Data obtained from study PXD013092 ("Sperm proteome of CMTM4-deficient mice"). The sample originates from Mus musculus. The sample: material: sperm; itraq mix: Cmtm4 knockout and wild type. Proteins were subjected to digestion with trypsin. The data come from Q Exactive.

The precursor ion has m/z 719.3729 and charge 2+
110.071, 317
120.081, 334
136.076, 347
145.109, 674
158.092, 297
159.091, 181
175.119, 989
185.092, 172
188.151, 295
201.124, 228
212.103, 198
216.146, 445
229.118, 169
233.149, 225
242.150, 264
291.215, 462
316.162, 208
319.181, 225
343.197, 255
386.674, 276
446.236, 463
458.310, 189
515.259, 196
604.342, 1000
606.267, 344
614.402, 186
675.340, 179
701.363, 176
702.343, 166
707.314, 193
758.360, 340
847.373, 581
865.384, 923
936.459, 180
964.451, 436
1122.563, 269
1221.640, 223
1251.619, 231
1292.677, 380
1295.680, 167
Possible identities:
  [+144.1021]-ETAC[+57.0215]TTGVLQTL (prob. 99%)
Modifications: an iTRAQ 4-plex tag on the N-terminus and carbamidomethylation on C4
Chemical formula: C57[13C]3H104N15[15N]O22S
Precursor mass error: +0.7 ppm
Intensity explained: 32%
Bond coverage: 6 of 11
Measured neutral mass: 1436.731 Da
Termini: one end was not made by the enzyme
Stretches of unproven order: E1-A3, T6-G7, L9-Q10, T11-L12
Assignments: 145.109 whole tag; 233.149 y2; 343.197 y3-H2O; 446.236 b3; 606.267 b4; 707.314 b5; 847.373 b7-H2O; 865.384 b7; 936.459 a8; 964.451 b8